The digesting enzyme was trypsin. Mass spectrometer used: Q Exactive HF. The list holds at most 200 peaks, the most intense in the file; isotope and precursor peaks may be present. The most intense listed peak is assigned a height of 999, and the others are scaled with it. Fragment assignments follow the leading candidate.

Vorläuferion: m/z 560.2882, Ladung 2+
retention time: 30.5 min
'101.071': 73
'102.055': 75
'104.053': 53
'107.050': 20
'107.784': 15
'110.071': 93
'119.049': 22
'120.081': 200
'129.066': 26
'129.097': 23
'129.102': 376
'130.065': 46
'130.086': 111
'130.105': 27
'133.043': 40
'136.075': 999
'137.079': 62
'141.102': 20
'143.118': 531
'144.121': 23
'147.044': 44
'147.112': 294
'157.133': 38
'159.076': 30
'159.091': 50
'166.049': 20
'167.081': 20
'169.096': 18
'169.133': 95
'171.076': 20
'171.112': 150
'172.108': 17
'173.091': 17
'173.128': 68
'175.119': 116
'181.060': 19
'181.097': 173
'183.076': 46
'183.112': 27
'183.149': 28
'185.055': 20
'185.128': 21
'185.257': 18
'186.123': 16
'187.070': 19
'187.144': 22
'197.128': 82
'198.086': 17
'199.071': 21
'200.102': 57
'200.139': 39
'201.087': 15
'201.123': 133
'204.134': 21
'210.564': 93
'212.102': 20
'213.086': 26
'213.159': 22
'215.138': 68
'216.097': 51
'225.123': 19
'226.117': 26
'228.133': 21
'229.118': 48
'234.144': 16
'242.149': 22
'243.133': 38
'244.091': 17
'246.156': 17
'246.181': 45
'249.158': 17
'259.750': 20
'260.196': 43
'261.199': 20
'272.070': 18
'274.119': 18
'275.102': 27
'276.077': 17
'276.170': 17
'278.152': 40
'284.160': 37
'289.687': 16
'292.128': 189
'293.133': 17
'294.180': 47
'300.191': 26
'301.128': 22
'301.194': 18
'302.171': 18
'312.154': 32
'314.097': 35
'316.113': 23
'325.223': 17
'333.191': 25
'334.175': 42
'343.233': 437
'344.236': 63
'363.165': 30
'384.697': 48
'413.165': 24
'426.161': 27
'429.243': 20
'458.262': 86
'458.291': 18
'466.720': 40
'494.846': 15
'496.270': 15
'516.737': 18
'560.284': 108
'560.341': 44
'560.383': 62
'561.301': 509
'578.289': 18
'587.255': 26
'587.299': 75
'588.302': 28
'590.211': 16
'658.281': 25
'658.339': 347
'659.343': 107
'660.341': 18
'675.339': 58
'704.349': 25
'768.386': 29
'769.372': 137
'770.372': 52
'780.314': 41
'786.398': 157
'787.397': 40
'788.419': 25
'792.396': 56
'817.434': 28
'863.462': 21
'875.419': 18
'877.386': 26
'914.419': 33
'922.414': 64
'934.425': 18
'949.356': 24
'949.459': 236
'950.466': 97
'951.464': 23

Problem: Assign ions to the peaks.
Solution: y1+ (147.112) | y2+ (246.181) | y3+ (343.233) | y4+ (458.262) | y5+ (587.299) | y6+ (658.339) | y7+ (786.398) | y8+ (949.459) | b2+ (171.112) | b3+ (334.175) | y1-H2O+ (129.102) | y1-NH3+ (130.086) | y3-H2O+ (325.223) | y7-H2O+ (768.386) | y7-NH3+ (769.372) | y7-H2O++ (384.697) | y8-NH3++ (466.720) | a2+ (143.118) | precursor++ (560.284) | internal-PV-CO (169.133) | internal-QA-CO (172.108) | internal-AE-CO (173.091) | internal-AE-H2O (183.076) | internal-PV (197.128) | internal-QA (200.102) | internal-AE (201.087) | internal-DP (213.086) | internal-YQ (292.128) | internal-DPV (312.154) | internal-AED (316.113) | internal-YQA (363.165) | internal-AEDP (413.165) | immonium Q (101.071) | immonium E (102.055) | immonium Y (136.075) | y1-H2O+ iso1 (130.105) | immonium Y iso1 (137.079) | a2+ iso1 (144.121) | internal-YQ iso1 (293.133) | y3+ iso1 (344.236) | y5+ iso1 (588.302) | y6+ iso1 (659.343) | y6+ iso2 (660.341) | y7-NH3+ iso1 (770.372) | y7+ iso1 (787.397) | y8+ iso1 (950.466) | y8+ iso2 (951.464)

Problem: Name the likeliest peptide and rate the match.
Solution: GIYQAEDPVK - 99%

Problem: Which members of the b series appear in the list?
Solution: b2 and b3.

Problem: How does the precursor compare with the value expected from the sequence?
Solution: That is an error of +0.9 ppm, since the calculated m/z is 560.2877.

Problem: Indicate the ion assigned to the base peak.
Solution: m/z 136.075: immonium Y, the immonium ion of tyrosine.

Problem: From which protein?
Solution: Uridine 5'-monophosphate synthase (LOC116291302, A0A6P8HD47, Actinia tenebrosa), residues 444 to 453.